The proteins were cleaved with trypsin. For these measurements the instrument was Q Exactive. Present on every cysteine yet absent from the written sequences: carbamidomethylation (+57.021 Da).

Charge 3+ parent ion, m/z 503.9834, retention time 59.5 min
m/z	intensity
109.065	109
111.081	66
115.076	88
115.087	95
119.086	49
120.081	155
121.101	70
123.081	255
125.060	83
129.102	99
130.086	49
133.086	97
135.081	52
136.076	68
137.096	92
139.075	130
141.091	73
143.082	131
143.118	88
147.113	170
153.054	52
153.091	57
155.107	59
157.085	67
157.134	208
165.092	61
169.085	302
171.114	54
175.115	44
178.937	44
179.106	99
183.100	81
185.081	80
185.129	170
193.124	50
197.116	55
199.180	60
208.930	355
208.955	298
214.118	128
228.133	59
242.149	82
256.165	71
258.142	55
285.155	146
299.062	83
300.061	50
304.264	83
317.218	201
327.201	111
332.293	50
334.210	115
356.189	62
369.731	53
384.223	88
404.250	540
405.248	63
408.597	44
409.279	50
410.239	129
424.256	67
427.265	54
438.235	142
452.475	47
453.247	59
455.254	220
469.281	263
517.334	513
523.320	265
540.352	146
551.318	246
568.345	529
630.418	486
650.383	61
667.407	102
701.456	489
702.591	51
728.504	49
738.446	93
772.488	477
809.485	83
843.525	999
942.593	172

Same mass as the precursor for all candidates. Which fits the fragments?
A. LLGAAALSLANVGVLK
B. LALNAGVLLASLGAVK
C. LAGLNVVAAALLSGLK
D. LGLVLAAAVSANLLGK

Choice C (LAGLNVVAAALLSGLK).

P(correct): 99%
Peak assignments: y9 = 843.525 | y4 = 404.250 | b6 = 568.345 | y5 = 517.334 | y7 = 701.456 | y6 = 630.418 | y8 = 772.488 | b5 = 469.281 | b6-NH3 = 551.318 | a2 = 157.134 | y3 = 317.218 | y10 = 942.593 | b2 = 185.129 | y1 = 147.113 | a6 = 540.352 | internal GLN = 285.155 | internal AA = 143.082 | internal NV = 214.118 | internal LNV = 327.201 | b7 = 667.407 | y1-H2O = 129.102 | internal AA-CO = 115.087 | b8 = 738.446 | internal GLNV = 384.223 | internal GL-CO = 143.118 | b9 = 809.485 | b3 = 242.149 | internal AAL = 256.165 | internal AGLN = 356.189 | b7-NH3 = 650.383 | internal LN = 228.133 | internal LSG = 258.142 | internal GL = 171.114 | y1-NH3 = 130.086